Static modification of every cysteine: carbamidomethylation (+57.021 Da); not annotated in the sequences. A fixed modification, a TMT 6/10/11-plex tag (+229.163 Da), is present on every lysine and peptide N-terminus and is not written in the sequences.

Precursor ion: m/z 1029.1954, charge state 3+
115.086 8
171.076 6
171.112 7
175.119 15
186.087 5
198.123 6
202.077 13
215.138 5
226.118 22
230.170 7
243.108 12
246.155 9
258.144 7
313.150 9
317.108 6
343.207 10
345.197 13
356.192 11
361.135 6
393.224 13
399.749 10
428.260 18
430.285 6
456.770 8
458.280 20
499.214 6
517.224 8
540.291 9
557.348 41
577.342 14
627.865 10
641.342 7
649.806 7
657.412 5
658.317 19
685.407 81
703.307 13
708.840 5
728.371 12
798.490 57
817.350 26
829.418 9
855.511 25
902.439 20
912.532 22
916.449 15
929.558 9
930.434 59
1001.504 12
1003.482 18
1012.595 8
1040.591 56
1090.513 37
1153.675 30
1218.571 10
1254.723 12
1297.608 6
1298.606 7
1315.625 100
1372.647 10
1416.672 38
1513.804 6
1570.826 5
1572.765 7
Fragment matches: y1 175.119; y2 246.155; y3 393.224; y4 540.291; y5 641.342; y6 728.371; y7 829.418; y8 916.449; y9 1003.482; y10 1090.513; y11 1218.571; y12 1315.625; y12²⁺ 658.317; y13 1416.672; y13²⁺ 708.840; y15 1572.765; b1 345.197; b2 458.280; b3 557.348; b4 685.407; b5 798.490; b6 855.511; b7 912.532; b8 1040.591; b9 1153.675; b10 1254.723; b13 1513.804; b14 1570.826; y12-H2O 1297.608; y12-NH3 1298.606; y12-NH3²⁺ 649.806; a2 430.285; a4 657.412; a8 1012.595; int LG 171.112; int GQ 186.087; int PQ-CO 198.123; int LT 215.138; int PQ 226.118; int GGQ 243.108; int GVT 258.144; int PQS 313.150; int SGDG 317.108; int QLGG 356.192; int TSGD 361.135; whole tag 230.170
Leading candidate: DIVQLGGQLTSGDGVTPQSSSTSTFFAR
Probability: 99%
Precursor mass error: +2.5 ppm
Explained intensity: 76%
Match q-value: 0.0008

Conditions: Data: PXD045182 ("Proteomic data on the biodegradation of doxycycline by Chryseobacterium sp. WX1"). Organism(s): Chryseobacterium sp. P567. Experimental condition: strain: WX1; material: cells; time: 24 h; medium: doxycycline degradation medium. Digested with trypsin. Peptides were fragmented with HCD and the spectra were recorded on Orbitrap Exploris 480.